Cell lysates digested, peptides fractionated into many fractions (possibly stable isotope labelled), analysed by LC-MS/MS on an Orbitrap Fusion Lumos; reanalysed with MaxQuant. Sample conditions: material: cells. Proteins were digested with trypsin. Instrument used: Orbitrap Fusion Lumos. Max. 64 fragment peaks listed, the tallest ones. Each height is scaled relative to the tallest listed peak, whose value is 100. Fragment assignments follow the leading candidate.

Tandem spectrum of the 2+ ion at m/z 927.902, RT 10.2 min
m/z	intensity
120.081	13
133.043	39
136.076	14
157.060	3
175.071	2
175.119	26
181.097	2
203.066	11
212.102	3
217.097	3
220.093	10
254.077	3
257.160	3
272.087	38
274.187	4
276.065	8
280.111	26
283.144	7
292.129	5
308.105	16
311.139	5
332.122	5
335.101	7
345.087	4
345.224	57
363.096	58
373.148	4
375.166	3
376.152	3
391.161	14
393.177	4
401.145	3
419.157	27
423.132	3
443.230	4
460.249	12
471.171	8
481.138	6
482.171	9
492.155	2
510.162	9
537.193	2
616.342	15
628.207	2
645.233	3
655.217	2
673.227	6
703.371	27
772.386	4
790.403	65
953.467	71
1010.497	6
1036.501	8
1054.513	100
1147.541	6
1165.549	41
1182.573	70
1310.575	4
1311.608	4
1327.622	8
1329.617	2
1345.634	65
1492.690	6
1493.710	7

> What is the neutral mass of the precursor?
1853.789 Da, found by subtracting 1.00728 from the m/z and multiplying the difference by 2.

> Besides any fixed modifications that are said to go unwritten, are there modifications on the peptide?
The answer is yes: carbamidomethylation on C3.

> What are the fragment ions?
175.119 (y1); 274.187 (y2); 345.224 (y3); 460.249 (y4); 616.342 (y6); 703.371 (y7); 790.403 (y8); 953.467 (y9); 1054.513 (y10); 1182.573 (y11); 1345.634 (y12); 1492.690 (y13); 203.066 (b2); 363.096 (b3); 510.162 (b4); 673.227 (b5); 257.160 (y2-NH3); 772.386 (y8-H2O); 1036.501 (y10-H2O); 1165.549 (y11-NH3); 1327.622 (y12-H2O); 345.087 (b3-H2O); 492.155 (b4-H2O); 655.217 (b5-H2O); 175.071 (a2); 335.101 (a3); 482.171 (a4); 645.233 (a5); 276.065 (int(DC[+57.0215])); 280.111 (int(C[+57.0215]F-CO)); 283.144 (int(FY-CO)); 292.129 (int(YQ)); 308.105 (int(C[+57.0215]F)); 311.139 (int(FY)); 375.166 (int(YQT-H2O)); 393.177 (int(YQT)); 423.132 (int(DC[+57.0215]F)); 471.171 (int(C[+57.0215]FY)); 120.081 (F immonium); 133.043 (C(cam) immonium); 136.076 (Y immonium)

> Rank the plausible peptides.
SDC[+57.0215]FYQTYSSGVDAVR
Match probability: 99%

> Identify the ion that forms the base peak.
m/z 1054.513: y10, the last 10 residues (TYSSGVDAVR), charge 1+.

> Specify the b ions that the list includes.
b2, b3, b4 and b5.

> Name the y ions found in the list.
y1, y2, y3, y4, y6, y7, y8, y9, y10, y11, y12 and y13.